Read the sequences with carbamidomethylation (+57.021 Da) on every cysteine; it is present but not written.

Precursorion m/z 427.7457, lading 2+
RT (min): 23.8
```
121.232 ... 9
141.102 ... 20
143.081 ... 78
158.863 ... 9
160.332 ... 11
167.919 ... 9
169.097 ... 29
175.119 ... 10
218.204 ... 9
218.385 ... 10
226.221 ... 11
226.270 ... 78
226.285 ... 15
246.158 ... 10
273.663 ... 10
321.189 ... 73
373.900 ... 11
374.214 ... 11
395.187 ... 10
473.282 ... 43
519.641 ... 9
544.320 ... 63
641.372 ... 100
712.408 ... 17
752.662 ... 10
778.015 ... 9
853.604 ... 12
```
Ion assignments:
* 175.12 = y1 +R
* 246.16 = y2 +A
* 374.21 = y3 +Q
* 473.28 = y4 +V
* 544.32 = y5 +A
* 641.37 = y6 +P
* 321.19 = y6^2+
* 712.41 = y7 +A
* 143.08 = b2 +AA
* 141.10 = internal-AP-CO
* 169.10 = internal-AP
Potential peptides: {"AAAPAVQAR": "99%"}
Mods: none | Explained intensity: 66% | Bonds covered: 7 of 8 | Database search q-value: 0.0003 | Measured neutral mass: 853.477 Da

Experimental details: Organisms in this study: Synechocystis sp. PCC 6803 and Chlamydomonas reinhardtii. Sample details: extract: co-immunoprecipitation eluate, in-gel trypsin digest. The peptides result from digestion with trypsin. Acquired with HCD fragmentation.